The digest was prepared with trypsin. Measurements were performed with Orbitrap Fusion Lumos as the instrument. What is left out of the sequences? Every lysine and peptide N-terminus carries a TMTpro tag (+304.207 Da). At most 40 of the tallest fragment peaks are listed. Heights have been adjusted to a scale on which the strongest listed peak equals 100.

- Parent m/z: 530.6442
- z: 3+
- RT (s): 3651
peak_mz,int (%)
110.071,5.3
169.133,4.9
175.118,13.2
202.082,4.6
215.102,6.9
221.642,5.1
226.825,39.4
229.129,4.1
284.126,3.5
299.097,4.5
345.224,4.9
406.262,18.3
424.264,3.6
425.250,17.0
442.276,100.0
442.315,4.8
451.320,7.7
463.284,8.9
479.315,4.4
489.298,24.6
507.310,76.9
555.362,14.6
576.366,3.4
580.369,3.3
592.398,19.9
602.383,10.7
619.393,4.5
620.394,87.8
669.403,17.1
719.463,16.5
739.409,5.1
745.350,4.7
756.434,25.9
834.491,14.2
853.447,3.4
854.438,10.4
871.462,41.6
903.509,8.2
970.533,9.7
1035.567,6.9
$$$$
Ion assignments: 175.118 (y1+), 345.224 (y3+), 442.276 (y4+), 221.642 (y4++), 555.362 (y5+), 669.403 (y6+), 756.434 (y7+), 871.462 (y8+), 970.533 (y9+), 406.262 (b1+), 507.310 (b2+), 620.394 (b3+), 719.463 (b4+), 834.491 (b5+), 1035.567 (b7+), 229.129 (y2-NH3+), 424.264 (y4-H2O+), 425.250 (y4-NH3+), 739.409 (y7-NH3+), 853.447 (y8-H2O+), 854.438 (y8-NH3+), 489.298 (b2-H2O+), 602.383 (b3-H2O+), 903.509 (b6-H2O+), 479.315 (a2+), 592.398 (a3+), 202.082 (internal-SN), 215.102 (internal-VD)
Possible sequences:
#1 TTIVDSNLPVAR, probability 99%
Precursor error: -0.1 ppm
Matched intensity: 86%
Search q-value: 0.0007
Neutral mass: 1588.911 Da